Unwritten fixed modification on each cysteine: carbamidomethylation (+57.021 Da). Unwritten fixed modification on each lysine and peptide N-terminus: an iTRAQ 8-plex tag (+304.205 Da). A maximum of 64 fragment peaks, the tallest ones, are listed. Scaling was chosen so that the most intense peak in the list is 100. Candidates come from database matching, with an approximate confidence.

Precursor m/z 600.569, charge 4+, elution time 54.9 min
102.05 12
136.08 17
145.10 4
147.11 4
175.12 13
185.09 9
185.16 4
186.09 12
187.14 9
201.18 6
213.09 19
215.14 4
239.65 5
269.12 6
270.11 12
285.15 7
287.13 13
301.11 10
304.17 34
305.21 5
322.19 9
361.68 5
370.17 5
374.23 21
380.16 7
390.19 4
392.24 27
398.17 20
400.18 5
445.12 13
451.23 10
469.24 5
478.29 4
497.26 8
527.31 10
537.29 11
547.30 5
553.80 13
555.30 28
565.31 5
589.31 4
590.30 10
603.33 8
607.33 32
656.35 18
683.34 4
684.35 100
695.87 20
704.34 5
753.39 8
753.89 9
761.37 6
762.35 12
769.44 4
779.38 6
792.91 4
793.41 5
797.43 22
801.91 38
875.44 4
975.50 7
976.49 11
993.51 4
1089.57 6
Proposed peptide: SYELPDGQVITIGN(+0.98)ERFR
Estimated probability: 99%
Monoisotopic mass: 2398.2435 Da
Bonds covered: 15 of 17
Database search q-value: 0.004
Observed mass: 2398.247 Da
Annotation:
102.05 12 imm. E
136.08 17 imm. Y
145.10 4 n/a
147.11 4 n/a
175.12 13 y1
185.09 9 int PD-CO
185.16 4 n/a
186.09 12 int GQ
187.14 9 int IT-CO
201.18 6 n/a
213.09 19 int PD
215.14 4 int IT
239.65 5 y3^2
269.12 6 n/a
270.11 12 int PDG
285.15 7 int GQV
287.13 13 n/a
301.11 10 int DGQ
304.17 34 y4^2
305.21 5 whole tag
322.19 9 y2
361.68 5 y5^2
370.17 5 n/a
374.23 21 n/a
380.16 7 n/a
390.19 4 y6^2
392.24 27 b1
398.17 20 int PDGQ
400.18 5 int DGQV
445.12 13 n/a
451.23 10 n/a
469.24 5 n/a
478.29 4 y3
497.26 8 y8^2
527.31 10 a2
537.29 11 b2-H2O
547.30 5 n/a
553.80 13 y9^2
555.30 28 b2
565.31 5 n/a
589.31 4 y4-H2O
590.30 10 y4-NH3
603.33 8 y10^2
607.33 32 y4
656.35 18 a3
683.34 4 n/a
684.35 100 b3
695.87 20 y12^2
704.34 5 y5-H2O
753.39 8 y13^2
753.89 9 y13^2 iso1
761.37 6 y6-H2O
762.35 12 y6-NH3
769.44 4 a4
779.38 6 y6
792.91 4 y14-H2O^2
793.41 5 y14-H2O^2 iso1
797.43 22 b4
801.91 38 y14^2
875.44 4 y7-NH3
975.50 7 y8-H2O
976.49 11 y8-NH3
993.51 4 y8
1089.57 6 y9-NH3

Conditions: Sample from Rattus rattus. Sample conditions: material: INS-1E insulinoma cells; strain: INS-1E. The proteins had been digested by trypsin. Instrument and fragmentation method: LTQ Orbitrap Velos, HCD.